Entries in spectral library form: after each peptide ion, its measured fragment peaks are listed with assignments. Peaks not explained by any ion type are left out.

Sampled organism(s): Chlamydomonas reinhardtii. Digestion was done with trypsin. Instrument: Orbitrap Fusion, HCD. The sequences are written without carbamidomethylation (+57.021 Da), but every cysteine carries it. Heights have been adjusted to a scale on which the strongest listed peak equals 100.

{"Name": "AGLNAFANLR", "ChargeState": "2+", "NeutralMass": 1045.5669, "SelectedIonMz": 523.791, "peak_list": [[975.535, 10, "y9"], [805.432, 96, "y7"], [788.405, 9, "y7-17"], [691.387, 46, "y6"], [620.351, 100, "y5"], [473.283, 73, "y4"], [427.230, 11, "b5"], [402.246, 10, "y3"], [356.192, 12, "b4"], [333.156, 8, "int(NAF)"], [242.150, 9, "b3"], [175.119, 16, "y1"]]}
ID confidence: 0.99

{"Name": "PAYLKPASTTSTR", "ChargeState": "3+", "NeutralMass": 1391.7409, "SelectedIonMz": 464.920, "peak_list": [[820.416, 100, "y8"], [802.408, 11, "y8-18"], [723.362, 17, "y7"], [652.326, 25, "y6"], [648.352, 14, "y12(2+)"], [565.294, 16, "y5"], [410.712, 21, "y8(2+)"], [332.160, 22, "b3"], [175.119, 13, "y1"], [169.097, 23, "b2"], [141.102, 27, "a2"], [136.076, 23, "imm. Y"]]}
ID confidence: 0.99

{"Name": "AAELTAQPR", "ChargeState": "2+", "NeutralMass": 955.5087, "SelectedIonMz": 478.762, "peak_list": [[814.441, 27, "y7"], [796.432, 10, "y7-18"], [685.399, 60, "y6"], [667.387, 7, "y6-18"], [572.315, 100, "y5"], [471.267, 37, "y4"], [400.230, 12, "y3"], [272.171, 34, "y2"], [272.124, 26, "b3"], [255.145, 14, "y2-17"], [243.133, 5, "int(EL)"], [215.139, 19, "int(LT)"], [201.087, 7, "int(AE)"], [197.128, 5, "int(LT-18)"], [173.092, 5, "int(TA)"], [143.082, 37, "b2"], [115.087, 30, "a2"]]}
ID confidence: 0.99

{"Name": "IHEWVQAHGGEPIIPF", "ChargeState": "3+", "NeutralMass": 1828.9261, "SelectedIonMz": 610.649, "peak_list": [[1244.582, 6, "b11"], [864.436, 3, "b7"], [793.400, 3, "b6"], [784.404, 8, "b14(2+)"], [727.862, 21, "b13(2+)"], [671.320, 24, "b12(2+)"], [622.793, 18, "b11(2+)"], [566.274, 3, "b4"], [552.255, 2, "int(HEWV)"], [501.250, 2, "b8(2+)"], [380.192, 10, "b3"], [376.223, 3, "y3"], [337.160, 2, "int(QAH)"], [267.108, 3, "int(HE)"], [263.139, 100, "y2"], [251.150, 20, "b2"], [223.155, 4, "a2"], [211.144, 4, "int(PI)"], [183.149, 6, "int(PI-28)"], [120.081, 5, "imm. F"], [110.071, 5, "imm. H"]]}
ID confidence: 0.99